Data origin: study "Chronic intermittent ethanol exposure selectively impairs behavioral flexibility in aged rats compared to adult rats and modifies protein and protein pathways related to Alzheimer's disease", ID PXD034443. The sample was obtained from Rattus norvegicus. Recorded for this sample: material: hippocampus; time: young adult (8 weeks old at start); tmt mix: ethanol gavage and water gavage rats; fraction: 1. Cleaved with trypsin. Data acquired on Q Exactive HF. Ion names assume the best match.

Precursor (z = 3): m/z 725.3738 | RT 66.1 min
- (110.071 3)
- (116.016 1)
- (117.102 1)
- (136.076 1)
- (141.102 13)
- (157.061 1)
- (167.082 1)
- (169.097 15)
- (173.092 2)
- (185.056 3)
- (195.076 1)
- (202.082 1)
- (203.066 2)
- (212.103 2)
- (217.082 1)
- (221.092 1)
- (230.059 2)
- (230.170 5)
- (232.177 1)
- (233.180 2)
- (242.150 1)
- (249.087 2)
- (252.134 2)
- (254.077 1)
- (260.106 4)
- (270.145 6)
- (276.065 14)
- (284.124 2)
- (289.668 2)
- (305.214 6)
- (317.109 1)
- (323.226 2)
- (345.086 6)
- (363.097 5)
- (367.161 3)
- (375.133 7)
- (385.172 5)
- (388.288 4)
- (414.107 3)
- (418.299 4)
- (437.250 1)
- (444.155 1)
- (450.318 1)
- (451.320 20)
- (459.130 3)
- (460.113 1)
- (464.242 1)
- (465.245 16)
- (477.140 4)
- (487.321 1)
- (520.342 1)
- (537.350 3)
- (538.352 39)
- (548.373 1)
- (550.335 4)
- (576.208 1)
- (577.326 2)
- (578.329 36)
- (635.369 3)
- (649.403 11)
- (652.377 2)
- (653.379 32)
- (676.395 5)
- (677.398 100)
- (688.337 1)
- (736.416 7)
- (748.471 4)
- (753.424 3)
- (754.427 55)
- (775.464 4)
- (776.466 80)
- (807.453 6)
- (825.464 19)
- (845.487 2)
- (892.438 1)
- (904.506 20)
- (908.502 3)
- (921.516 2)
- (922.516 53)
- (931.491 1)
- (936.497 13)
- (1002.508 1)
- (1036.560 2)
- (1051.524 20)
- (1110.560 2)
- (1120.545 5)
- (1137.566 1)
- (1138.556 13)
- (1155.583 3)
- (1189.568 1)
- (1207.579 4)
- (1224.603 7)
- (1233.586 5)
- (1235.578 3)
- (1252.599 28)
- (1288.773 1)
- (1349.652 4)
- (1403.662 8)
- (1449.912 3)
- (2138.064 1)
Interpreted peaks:
y1 451.32
y2 538.35
y3 653.38
y4 754.43
y5 825.46
y6 922.52
y7 1036.56
b1 465.25
b2 578.33
b3 677.40
b4 776.47
b5 936.50
b6 1051.52
b7 1138.56
b8 1252.60
b9 1349.65
y2-H2O 520.34
y3-H2O 635.37
y4-H2O 736.42
y5-H2O 807.45
y6-H2O 904.51
b7-H2O 1120.55
b8-NH3 1235.58
b10-NH3 1403.66
a1 437.25
a2 550.34
a3 649.40
a4 748.47
a5 908.50
a7 1110.56
a8 1224.60
int. PA-CO 141.10
int. PA 169.10
int. AT 173.09
int. DS-H2O 185.06
int. SN 202.08
int. DS 203.07
int. NP 212.10
int. TD 217.08
int. PAT-H2O 252.13
int. VC(cam) 260.11
int. PAT 270.15
int. C(cam)D 276.07
int. DSN 317.11
int. C(cam)DS-H2O 345.09
int. C(cam)DS 363.10
int. VC(cam)D 375.13
int. PATD 385.17
int. C(cam)DSN 477.14
intact tag 305.21
Sequences that fit:
* (tmtpro)-C(cam)LVVC(cam)DSNPATDSK(tmtpro), confident
PTMs: a TMTpro tag on the N-terminus, carbamidomethylation on C1, carbamidomethylation on C5 and a TMTpro tag on K14
Formula: C78[13C]14H154N20[15N]4O31S2
Theoretical neutral mass: 2173.1004 Da
Mass error: -0.4 ppm
Explained intensity: 87%
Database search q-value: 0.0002